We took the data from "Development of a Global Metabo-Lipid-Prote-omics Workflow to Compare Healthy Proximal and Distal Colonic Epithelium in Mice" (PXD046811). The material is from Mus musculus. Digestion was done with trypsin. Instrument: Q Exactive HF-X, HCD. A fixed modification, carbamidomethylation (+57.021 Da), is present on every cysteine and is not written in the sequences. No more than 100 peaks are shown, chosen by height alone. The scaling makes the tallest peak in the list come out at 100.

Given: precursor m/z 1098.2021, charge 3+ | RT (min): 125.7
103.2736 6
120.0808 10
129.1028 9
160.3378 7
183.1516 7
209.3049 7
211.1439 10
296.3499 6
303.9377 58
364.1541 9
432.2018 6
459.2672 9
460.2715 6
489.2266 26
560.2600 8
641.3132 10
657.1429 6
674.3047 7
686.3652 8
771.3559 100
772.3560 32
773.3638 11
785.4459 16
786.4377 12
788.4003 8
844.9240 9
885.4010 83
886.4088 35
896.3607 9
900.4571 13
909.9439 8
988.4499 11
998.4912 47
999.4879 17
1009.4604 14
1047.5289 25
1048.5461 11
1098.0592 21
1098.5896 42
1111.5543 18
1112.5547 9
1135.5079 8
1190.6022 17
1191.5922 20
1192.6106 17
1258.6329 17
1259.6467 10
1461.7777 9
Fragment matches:
y3: 432.2018
y4: 489.2266
y5: 560.2600
y6: 674.3047
y7: 771.3559
y8: 885.4010
y9: 998.4912
y10: 1111.5543
y11: 1258.6329
b6: 686.3652
b7: 785.4459
b8: 900.4571
b9: 1047.5289
b16^2+: 909.9439
b18-17^2+: 1009.4604
internal PI: 211.1439
internal PISDLD: 641.3132
immonium F: 120.0808
y7 isotope: 772.3560
y7 2nd isotope: 773.3638
y8 isotope: 886.4088
y9 isotope: 999.4879
y10 isotope: 1112.5547
y11 isotope: 1259.6467
Candidate sequences:
1. DKLDTLVDFPISDLDMSEFLINPNAGPCR: 99%
Formula: C144H226N36O48S2
Monoisotopic mass: 3291.5792 Da
Precursor error: +1.6 ppm
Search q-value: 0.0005
Taxon: Mus musculus
Neutral mass: 3291.584 Da